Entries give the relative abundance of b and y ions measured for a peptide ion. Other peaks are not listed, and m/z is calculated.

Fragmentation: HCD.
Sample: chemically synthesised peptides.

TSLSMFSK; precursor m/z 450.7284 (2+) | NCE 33
1. 799.402 33 [y(7)+]
2. 712.370 59 [y(6)+]
3. 599.286 100 [y(5)+]
4. 512.254 29 [y(4)+]
5. 381.213 66 [y(3)+]
6. 234.145 92 [y(2)+]
7. 189.087 49 [b(2)+]
8. 147.113 45 [y(1)+]

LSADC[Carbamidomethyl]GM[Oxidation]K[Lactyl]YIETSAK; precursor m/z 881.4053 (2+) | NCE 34
1. 824.863 48 [y(14)++]
2. 648.356 28 [y(6)+]
3. 535.272 29 [y(5)+]
4. 406.230 57 [y(4)+]
5. 305.182 30 [y(3)+]
6. 272.160 20 [b(3)+]
7. 218.150 34 [y(2)+]
8. 201.123 32 [b(2)+]
9. 147.113 100 [y(1)+]

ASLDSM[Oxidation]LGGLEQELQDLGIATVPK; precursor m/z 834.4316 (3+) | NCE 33
1. 1460.694 3 [b(14)+]
2. 1347.610 12 [b(13)+]
3. 1283.721 6 [y(12)+]
4. 1218.567 6 [b(12)+]
5. 1154.678 13 [y(11)+]
6. 1090.509 11 [b(11)+]
7. 1041.594 31 [y(10)+]
8. 961.466 11 [b(10)+]
9. 913.535 34 [y(9)+]
10. 848.382 7 [b(9)+]
11. 798.508 18 [y(8)+]
12. 791.360 6 [b(8)+]
13. 734.339 14 [b(7)+]
14. 685.424 43 [y(7)+]
15. 628.403 8 [y(6)+]
16. 621.255 10 [b(6)+]
17. 515.319 24 [y(5)+]
18. 474.219 3 [b(5)+]
19. 444.282 12 [y(4)+]
20. 387.187 8 [b(4)+]
21. 343.234 13 [y(3)+]
22. 272.160 3 [b(3)+]
23. 244.166 100 [y(2)+]
24. 159.076 5 [b(2)+]
25. 147.113 12 [y(1)+]

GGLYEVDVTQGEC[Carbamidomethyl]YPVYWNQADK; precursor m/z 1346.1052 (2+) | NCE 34
1. 1120.542 65 [y(9)+]
2. 924.421 64 [y(7)+]
3. 761.358 60 [y(6)+]
4. 575.278 100 [y(5)+]
5. 520.240 25 [b(5)+]
6. 333.177 27 [y(3)+]
7. 262.140 19 [y(2)+]
8. 228.134 35 [b(3)+]
9. 147.113 27 [y(1)+]

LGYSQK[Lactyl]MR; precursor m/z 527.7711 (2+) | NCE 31
1. 941.451 75 [y(7)+]
2. 884.429 34 [y(6)+]
3. 721.366 100 [y(5)+]
4. 634.334 34 [y(4)+]
5. 549.267 6 [b(5)+]
6. 506.276 31 [y(3)+]
7. 471.229 2 [y(7)++]
8. 442.718 7 [y(6)++]
9. 421.208 9 [b(4)+]
10. 375.195 1 [b(6)++]
11. 361.187 8 [y(5)++]
12. 334.176 10 [b(3)+]
13. 317.671 5 [y(4)++]
14. 306.159 16 [y(2)+]
15. 175.119 42 [y(1)+]
16. 171.113 49 [b(2)+]

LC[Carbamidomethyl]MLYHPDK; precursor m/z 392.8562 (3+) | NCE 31
1. 903.439 3 [y(7)+]
2. 772.399 21 [y(6)+]
3. 659.315 15 [y(5)+]
4. 532.239 14 [y(8)++]
5. 518.247 3 [b(4)+]
6. 496.251 9 [y(4)+]
7. 452.223 5 [y(7)++]
8. 405.162 12 [b(3)+]
9. 386.703 2 [y(6)++]
10. 359.193 47 [y(3)+]
11. 330.161 5 [y(5)++]
12. 274.122 9 [b(2)+]
13. 262.140 12 [y(2)+]
14. 248.629 2 [y(4)++]
15. 180.100 1 [y(3)++]
16. 147.113 100 [y(1)+]

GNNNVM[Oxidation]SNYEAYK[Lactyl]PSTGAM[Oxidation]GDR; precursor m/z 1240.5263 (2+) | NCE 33
1. 1470.653 7 [y(13)+]
2. 1341.610 9 [y(12)+]
3. 1270.573 13 [y(11)+]
4. 1107.510 27 [y(10)+]
5. 907.394 100 [y(9)+]
6. 733.293 4 [b(7)+]
7. 646.261 4 [b(6)+]
8. 622.261 8 [y(6)+]
9. 565.240 5 [y(5)+]
10. 499.226 12 [b(5)+]
11. 400.158 8 [b(4)+]
12. 347.167 5 [y(3)+]
13. 175.119 19 [y(1)+]

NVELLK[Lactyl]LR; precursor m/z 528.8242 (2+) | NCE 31
1. 942.598 2 [y(7)+]
2. 843.530 100 [y(6)+]
3. 714.487 49 [y(5)+]
4. 601.403 28 [y(4)+]
5. 488.319 22 [y(3)+]
6. 471.803 12 [y(7)++]
7. 456.245 6 [b(4)+]
8. 357.747 1 [y(5)++]
9. 343.161 19 [b(3)+]
10. 301.205 3 [y(4)++]
11. 288.203 15 [y(2)+]
12. 214.119 43 [b(2)+]
13. 175.119 32 [y(1)+]

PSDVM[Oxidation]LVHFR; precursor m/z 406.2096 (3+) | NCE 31
1. 1042.503 1 [b(9)+]
2. 1032.530 1 [y(8)+]
3. 917.503 2 [y(7)+]
4. 818.434 12 [y(6)+]
5. 758.375 1 [b(7)+]
6. 671.399 31 [y(5)+]
7. 659.307 9 [b(6)+]
8. 560.284 26 [y(9)++]
9. 558.315 36 [y(4)+]
10. 546.223 22 [b(5)+]
11. 521.755 1 [b(9)++]
12. 516.768 4 [y(8)++]
13. 459.246 100 [y(3)+]
14. 448.221 1 [b(8)++]
15. 409.721 10 [y(6)++]
16. 399.187 19 [b(4)+]
17. 336.203 3 [y(5)++]
18. 322.187 23 [y(2)+]
19. 300.119 13 [b(3)+]
20. 279.661 2 [y(4)++]
21. 230.127 18 [y(3)++]
22. 185.092 9 [b(2)+]
23. 175.119 48 [y(1)+]